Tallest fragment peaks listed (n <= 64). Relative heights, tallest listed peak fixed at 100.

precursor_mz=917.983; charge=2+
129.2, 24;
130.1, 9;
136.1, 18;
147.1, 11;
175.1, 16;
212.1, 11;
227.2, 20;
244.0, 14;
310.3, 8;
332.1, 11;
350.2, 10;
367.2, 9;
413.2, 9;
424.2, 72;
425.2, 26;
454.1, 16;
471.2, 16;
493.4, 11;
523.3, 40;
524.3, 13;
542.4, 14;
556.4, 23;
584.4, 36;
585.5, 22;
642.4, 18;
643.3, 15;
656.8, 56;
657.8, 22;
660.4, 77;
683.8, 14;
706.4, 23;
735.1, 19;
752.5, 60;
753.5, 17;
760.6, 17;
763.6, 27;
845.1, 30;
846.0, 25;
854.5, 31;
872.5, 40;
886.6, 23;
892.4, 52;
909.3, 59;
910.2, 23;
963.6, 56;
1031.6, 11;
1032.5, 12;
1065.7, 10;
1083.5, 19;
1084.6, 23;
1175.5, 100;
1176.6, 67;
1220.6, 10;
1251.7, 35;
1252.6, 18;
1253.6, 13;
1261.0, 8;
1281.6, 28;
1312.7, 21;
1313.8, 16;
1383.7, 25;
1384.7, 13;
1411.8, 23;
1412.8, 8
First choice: SRINLPAPNPDHVGGYK [confident, 99%]
Share of listed intensity explained: 70%; Cleavages seen: 11 of 16; Protein: Electrogenic aspartate/glutamate antiporter SLC25A13, mitochondrial (SLC25A13, Q9UJS0); Location: 625-641; Neutral mass: 1833.951 Da
Fragment matches:
- 129.2: y1-H2O
- 136.1: immonium Y
- 147.1: y1
- 227.2: b2-NH3
- 244.0: b2
- 310.3: y2
- 350.2: y3-NH3
- 367.2: y3
- 424.2: y4
- 425.2: y4 M+1
- 471.2: b4
- 523.3: y5
- 524.3: y5 M+1
- 542.4: y10++
- 556.4: a5
- 584.4: b5
- 642.4: y6-H2O
- 656.8: b12++
- 660.4: y6
- 706.4: b13++
- 735.1: b14++
- 752.5: b7
- 753.5: b7 M+1
- 763.6: b15++
- 845.1: b16++
- 872.5: y8
- 909.3: prec-H2O++
- 963.6: b9
- 1083.5: y10
- 1175.5: b11
- 1176.6: b11 M+1
- 1251.7: y12
- 1252.6: y12 M+1
- 1312.7: b12
- 1313.8: b12 M+1
- 1411.8: b13
- 1412.8: b13 M+1

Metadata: The sample comes from Homo sapiens. Experimental condition: strain: HEK; material: cell lysate; extract: GFP-Trap immunoprecipitation, on-bead trypsin/LysC digest; time: 2 days after transfection. Digest: trypsin. Tandem mass spectra were obtained on Orbitrap Fusion by means of HCD fragmentation. Fragment tolerance: 0.5 m/z.